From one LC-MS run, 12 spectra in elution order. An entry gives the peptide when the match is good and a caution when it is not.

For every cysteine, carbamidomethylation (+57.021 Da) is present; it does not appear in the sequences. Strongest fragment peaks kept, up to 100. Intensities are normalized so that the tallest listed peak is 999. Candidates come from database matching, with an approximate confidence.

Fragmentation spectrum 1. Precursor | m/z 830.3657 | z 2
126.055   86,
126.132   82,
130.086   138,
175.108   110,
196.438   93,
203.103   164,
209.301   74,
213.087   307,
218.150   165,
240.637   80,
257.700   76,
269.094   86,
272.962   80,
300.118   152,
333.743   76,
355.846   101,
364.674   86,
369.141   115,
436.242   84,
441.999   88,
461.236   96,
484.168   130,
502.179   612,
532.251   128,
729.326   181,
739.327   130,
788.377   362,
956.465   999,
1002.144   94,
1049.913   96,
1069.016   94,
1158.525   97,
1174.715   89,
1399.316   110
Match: TTPDSSDPAPTEAGDAK
Estimated probability: 90%
Formula: C67H106N18O31
Bond coverage: 6 of 16
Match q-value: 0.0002
Neutral mass: 1658.717 Da
Assigned peaks: y1-NH3 at 130.086, a2 at 175.108, b2 at 203.103, int(PD) at 213.087, y2 at 218.150, int(PDS) at 300.118, y5 at 461.236, int(PDSSD) at 502.179, y15++ at 729.326, y8 at 788.377, y10 at 956.465, y12 at 1158.525

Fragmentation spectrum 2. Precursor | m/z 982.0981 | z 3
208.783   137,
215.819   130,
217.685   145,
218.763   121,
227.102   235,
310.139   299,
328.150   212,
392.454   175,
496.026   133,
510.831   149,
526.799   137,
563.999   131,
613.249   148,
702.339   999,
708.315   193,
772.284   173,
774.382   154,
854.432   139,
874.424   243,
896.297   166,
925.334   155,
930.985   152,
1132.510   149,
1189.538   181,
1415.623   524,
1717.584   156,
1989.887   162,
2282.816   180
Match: DEVSEAEQTAAPETAPEGEETAPAGSENK
Estimated probability: 60%
Other candidates: other 40%
Neutral mass: 2943.272 Da
Assigned peaks: int(PE) at 227.102, int(PET-H2O) at 310.139, int(PET) at 328.150, b6-H2O at 613.249, y7 at 702.339, y14++ at 708.315, y9 at 874.424, y11 at 1132.510, y12 at 1189.538, y14 at 1415.623

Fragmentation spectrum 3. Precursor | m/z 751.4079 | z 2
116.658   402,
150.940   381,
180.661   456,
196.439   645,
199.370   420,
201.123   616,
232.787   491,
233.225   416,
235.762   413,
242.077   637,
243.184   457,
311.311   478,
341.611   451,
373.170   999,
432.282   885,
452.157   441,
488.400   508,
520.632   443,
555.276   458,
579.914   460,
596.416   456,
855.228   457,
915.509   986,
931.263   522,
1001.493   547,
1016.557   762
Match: GSDLITPTDAVAITK
Estimated probability: 90%
Formula: C65H112N16O24
Bond coverage: 4 of 14
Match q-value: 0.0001
Neutral mass: 1500.801 Da
Assigned peaks: b3-H2O at 242.077, b4 at 373.170, y4 at 432.282, int(PTDAVA) at 555.276, y9 at 915.509, y10 at 1016.557

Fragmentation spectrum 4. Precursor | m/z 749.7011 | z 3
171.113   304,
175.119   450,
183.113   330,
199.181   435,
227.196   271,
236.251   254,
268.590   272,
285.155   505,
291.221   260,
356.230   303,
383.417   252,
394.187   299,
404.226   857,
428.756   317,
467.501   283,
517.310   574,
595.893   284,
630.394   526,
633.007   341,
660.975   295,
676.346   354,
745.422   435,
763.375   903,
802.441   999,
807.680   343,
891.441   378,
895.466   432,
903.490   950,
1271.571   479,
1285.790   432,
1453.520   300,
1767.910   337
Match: VGVGAFPTEQDNETGDLLQTR
Estimated probability: 90%
Formula: C95H151N27O36
Bond coverage: 7 of 20
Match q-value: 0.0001
Neutral mass: 2246.081 Da
Assigned peaks: y1 at 175.119, int(GVGA) at 285.155, y3 at 404.226, y4 at 517.310, y5 at 630.394, y6 at 745.422, y7 at 802.441, y8 at 903.490

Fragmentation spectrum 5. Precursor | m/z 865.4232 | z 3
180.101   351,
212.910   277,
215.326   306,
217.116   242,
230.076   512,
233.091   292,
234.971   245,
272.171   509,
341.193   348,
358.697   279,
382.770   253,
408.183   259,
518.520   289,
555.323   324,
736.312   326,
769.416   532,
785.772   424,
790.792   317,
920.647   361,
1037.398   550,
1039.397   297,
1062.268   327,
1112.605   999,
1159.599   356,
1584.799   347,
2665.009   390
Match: YSTTGISELQNCQPFVVDTLHGK
Estimated probability: 60%
Other candidates: other 40%
Neutral mass: 2593.248 Da
Assigned peaks: b2-H2O at 233.091, y3 at 341.193, y5 at 555.323, y7 at 769.416, y10 at 1112.605

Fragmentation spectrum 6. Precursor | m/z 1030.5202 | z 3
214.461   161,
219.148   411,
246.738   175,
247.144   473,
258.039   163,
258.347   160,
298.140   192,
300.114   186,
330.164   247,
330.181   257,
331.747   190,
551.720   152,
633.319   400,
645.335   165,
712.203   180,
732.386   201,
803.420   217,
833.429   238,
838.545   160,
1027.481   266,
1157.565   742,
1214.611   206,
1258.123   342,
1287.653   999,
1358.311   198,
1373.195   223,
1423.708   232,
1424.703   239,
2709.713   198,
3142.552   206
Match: VFTLDSLGYEAEVGAIHPGGTTAAVGGKDEK
Estimated probability: 90%
Formula: C136H213N35O47
Bond coverage: 7 of 30
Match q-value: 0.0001
Neutral mass: 3088.539 Da
Assigned peaks: a2 at 219.148, b2 at 247.144, int(TLD) at 330.164, b3-H2O at 330.181, y6 at 633.319, y7 at 732.386, y8 at 803.420, y24++ at 1157.565, y14 at 1287.653, b13 at 1424.703

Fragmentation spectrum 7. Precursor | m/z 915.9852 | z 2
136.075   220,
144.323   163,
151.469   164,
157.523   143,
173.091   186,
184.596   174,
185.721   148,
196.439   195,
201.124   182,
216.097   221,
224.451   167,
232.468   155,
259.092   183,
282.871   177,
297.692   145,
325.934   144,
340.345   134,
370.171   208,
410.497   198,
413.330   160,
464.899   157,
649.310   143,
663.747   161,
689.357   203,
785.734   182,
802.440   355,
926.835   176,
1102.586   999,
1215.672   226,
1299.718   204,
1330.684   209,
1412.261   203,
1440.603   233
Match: SQTALDIPLDQNFIQK
Estimated probability: 90%
Formula: C81H131N21O27
Bond coverage: 4 of 15
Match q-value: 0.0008
Neutral mass: 1829.956 Da
Assigned peaks: b2 at 216.097, b4-H2O at 370.171, y9 at 1102.586, y10 at 1215.672, y11 at 1330.684

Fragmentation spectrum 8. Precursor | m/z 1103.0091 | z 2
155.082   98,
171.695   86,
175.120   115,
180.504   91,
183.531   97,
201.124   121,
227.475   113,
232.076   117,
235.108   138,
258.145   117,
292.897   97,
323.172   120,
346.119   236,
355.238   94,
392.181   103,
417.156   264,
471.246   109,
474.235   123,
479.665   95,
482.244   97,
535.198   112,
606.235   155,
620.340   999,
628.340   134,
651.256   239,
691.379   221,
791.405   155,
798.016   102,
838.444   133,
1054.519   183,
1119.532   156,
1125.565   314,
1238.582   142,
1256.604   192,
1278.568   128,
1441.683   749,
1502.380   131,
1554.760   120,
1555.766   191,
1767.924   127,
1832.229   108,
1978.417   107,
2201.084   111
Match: YAACNAIGQMATDFAPTFQK
Estimated probability: 90%
Formula: C97H145N25O30S2
Bond coverage: 9 of 19
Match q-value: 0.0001
Neutral mass: 2204.004 Da
Assigned peaks: int(AC) at 232.076, b2 at 235.108, y2-NH3 at 258.145, int(ACN) at 346.119, int(AACN) at 417.156, int(PTFQ) at 474.235, y5 at 620.340, b6 at 651.256, y6 at 691.379, y7 at 838.444, y9 at 1054.519, y10 at 1125.565, y11-H2O at 1238.582, y11 at 1256.604, y13 at 1441.683, y14 at 1554.760, y14 iso1 at 1555.766

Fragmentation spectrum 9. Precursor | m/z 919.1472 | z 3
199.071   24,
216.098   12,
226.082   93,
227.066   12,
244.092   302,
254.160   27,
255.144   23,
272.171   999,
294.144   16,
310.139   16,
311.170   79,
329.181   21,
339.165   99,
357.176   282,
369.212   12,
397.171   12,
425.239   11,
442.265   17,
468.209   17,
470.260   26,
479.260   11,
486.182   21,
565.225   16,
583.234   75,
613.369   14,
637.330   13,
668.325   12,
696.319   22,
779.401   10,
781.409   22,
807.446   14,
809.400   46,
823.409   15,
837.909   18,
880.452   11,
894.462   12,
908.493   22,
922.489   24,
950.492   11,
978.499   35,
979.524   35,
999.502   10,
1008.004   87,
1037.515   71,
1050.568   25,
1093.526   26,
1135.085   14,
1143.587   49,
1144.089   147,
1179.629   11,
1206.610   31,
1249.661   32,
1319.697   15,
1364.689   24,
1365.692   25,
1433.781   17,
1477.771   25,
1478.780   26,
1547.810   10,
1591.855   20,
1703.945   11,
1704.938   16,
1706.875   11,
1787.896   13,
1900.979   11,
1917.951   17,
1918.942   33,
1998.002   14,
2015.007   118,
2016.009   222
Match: ENLLPPDSADLLLDAQAATGHIIDPR
Estimated probability: 99%
Formula: C120H195N33O41
Bond coverage: 13 of 25
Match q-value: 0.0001
Neutral mass: 2754.420 Da
Assigned peaks: a2 at 216.098, b2-H2O at 226.082, b2-NH3 at 227.066, b2 at 244.092, y2-H2O at 254.160, y2-NH3 at 255.144, y2 at 272.171, int(PPD) at 310.139, a3 at 329.181, b3-H2O at 339.165, b3 at 357.176, int(PPDS) at 397.171, a4 at 442.265, int(PPDSA) at 468.209, b4 at 470.260, int(HIID) at 479.260, int(PDSAD) at 486.182, int(PPDSAD) at 583.234, y5 at 613.369, y7 at 807.446, y8 at 908.493, y9 at 979.524, y10 at 1050.568, y22++ at 1143.587, y12 at 1249.661, y13 at 1364.689, y13 iso1 at 1365.692, y14 at 1477.771, y14 iso1 at 1478.780, y16 at 1703.945, y16 iso1 at 1704.938

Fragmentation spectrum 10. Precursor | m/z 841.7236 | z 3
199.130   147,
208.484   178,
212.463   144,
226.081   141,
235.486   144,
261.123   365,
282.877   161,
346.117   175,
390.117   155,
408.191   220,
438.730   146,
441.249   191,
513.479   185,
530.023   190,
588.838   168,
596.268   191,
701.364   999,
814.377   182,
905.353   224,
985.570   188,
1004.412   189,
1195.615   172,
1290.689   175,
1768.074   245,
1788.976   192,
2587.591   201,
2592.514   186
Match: CQGLEMDAVAVNEEYIPYFFK
Estimated probability: 90%
Formula: C115H167N25O35S2
Bond coverage: 5 of 20
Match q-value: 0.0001
Neutral mass: 2522.149 Da
Assigned peaks: b3 at 346.117, int(PYF) at 408.191, y3 at 441.249, y5 at 701.364, b8 at 905.353, b9 at 1004.412

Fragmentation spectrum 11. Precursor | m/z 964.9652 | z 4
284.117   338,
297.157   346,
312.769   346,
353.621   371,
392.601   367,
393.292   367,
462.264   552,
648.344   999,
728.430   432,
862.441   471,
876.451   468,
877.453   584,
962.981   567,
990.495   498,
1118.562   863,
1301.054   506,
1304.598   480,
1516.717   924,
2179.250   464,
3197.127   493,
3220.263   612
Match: SNGLGPVMSGNTAYPVINCPPLTPDWGAQDVWSSLR
Estimated probability: 60%
Other candidates: other 40%
Neutral mass: 3855.832 Da
Assigned peaks: y4 at 462.264, y5 at 648.344, y7 at 862.441, y17++ at 962.981, y8 at 990.495, y10 at 1118.562, y13 at 1516.717

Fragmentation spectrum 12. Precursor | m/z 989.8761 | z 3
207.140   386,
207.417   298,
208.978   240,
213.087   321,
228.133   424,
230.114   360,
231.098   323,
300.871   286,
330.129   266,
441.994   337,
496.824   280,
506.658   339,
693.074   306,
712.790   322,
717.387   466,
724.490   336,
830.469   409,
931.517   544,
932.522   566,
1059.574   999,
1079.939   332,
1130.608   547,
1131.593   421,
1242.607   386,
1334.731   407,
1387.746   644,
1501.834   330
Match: ETILGQQQTQNLLLTNLQTIQATLER
Estimated probability: 60%
Other candidates: other 40%
Neutral mass: 2966.606 Da
Assigned peaks: b2-H2O at 213.087, b2 at 231.098, y6 at 717.387, y7 at 830.469, y8 at 931.517, y8 iso1 at 932.522, y9 at 1059.574, y12 at 1387.746

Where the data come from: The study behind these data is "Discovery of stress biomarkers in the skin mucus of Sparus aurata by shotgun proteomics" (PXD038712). In terms of species, the sample is from Sparus aurata. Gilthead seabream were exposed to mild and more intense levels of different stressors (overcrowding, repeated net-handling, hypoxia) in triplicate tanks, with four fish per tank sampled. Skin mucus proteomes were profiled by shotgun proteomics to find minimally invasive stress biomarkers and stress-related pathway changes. Recorded for this sample: material: skin mucus; treatment: hypoxia. Protease used: trypsin. Spectra were acquired on Q Exactive.